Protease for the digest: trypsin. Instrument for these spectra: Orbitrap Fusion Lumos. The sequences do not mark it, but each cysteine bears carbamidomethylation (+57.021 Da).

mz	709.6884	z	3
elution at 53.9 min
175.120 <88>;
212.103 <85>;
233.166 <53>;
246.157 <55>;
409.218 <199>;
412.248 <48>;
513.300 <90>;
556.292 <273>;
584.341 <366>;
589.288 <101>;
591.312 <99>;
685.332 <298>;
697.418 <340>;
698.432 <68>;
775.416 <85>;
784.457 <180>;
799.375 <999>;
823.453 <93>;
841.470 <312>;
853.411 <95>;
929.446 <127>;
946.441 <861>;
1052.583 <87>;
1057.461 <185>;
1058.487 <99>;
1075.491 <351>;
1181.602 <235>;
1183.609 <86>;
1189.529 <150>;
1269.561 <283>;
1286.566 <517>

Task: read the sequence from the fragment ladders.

The 3+ precursor ion, m/z 709.6884, has neutral mass 2126.043 Da.

y ladder from the C-terminus, baseline water + proton = 19.018:
y1 175.120: +156.102 = R
y2 246.157: +71.037 = A
y3 409.218: +163.061 = Y
y4 556.292: +147.074 = F
y5 685.332: +129.040 = E
y6 799.375: +114.043 = N
y7 946.441: +147.066 = F
y8 1075.491: +129.050 = E
y9 1189.529: +114.038 = N
y10 1286.566: +97.037 = P
Gap between the last y ion and the whole peptide (MH+): 840.48 = a gap (residues unknown)

b series, read from the N-terminus, starting from a proton (1.007):
b? 513.300: +512.293 = a gap (residues unknown)
b? 584.341: +71.041 = A
b? 697.418: +113.077 = L/I
b? 784.457: +87.039 = S
b? 841.470: +57.013 = G
b? 1052.583: +211.113 = maybe N + P; order not shown

Result: {512.293}ALSGPNEFNEFYAR, incomplete where a mass is shown. L = Leu or Ile.

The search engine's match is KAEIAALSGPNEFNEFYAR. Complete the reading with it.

KAEIA accounts for the 512.293 gap (calc. 512.296).
Its calculated mass is 2126.043 Da, and the precursor gives 2126.043.

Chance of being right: 99%
Peak labels: 175.120 (y1) | 212.103 (int(PN)) | 246.157 (y2) | 409.218 (y3) | 513.300 (b5) | 556.292 (y4) | 584.341 (b6) | 591.312 (b12^2+) | 685.332 (y5) | 697.418 (b7) | 784.457 (b8) | 799.375 (y6) | 823.453 (b9-18) | 841.470 (b9) | 946.441 (y7) | 1052.583 (b11) | 1057.461 (y8-18) | 1075.491 (y8) | 1181.602 (b12) | 1189.529 (y9) | 1269.561 (y10-17) | 1286.566 (y10)